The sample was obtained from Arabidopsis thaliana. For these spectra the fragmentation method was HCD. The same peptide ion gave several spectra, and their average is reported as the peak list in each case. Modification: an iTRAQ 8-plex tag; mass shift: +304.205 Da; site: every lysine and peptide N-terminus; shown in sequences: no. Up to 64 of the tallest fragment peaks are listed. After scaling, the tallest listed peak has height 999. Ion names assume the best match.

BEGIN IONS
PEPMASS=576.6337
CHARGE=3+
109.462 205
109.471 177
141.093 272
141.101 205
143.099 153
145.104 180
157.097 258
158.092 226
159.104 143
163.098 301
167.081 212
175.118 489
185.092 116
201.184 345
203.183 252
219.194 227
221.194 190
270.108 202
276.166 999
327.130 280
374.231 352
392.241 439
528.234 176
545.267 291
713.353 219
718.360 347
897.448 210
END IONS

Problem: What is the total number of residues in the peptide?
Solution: A total of 14 residues.

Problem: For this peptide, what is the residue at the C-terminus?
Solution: R, that is, arginine.

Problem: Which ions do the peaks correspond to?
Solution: 175.118 (y1 +R), 276.166 (y2 +T), 545.267 (y5 +PGD), 713.353 (y7 +PA), 897.448 (y9 +PS), 392.241 (b1 +S), 718.360 (b4 +PND), 158.092 (y1-NH3), 528.234 (y5-NH3), 157.097 (int. PS-CO), 167.081 (int. PS-H2O), 185.092 (int. PS), 270.108 (int. PGD), 327.130 (int. PND)

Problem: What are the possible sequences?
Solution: SPNDLPSPAPGDTR
Assignment confidence: 99%
Next best: none found

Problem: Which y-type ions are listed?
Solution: y1, y2, y5, y7 and y9.

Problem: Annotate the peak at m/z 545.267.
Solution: m/z 545.267 is assigned as y5, that is, the last 5 residues (PGDTR), charge 1+.

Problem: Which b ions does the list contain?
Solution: b1 and b4.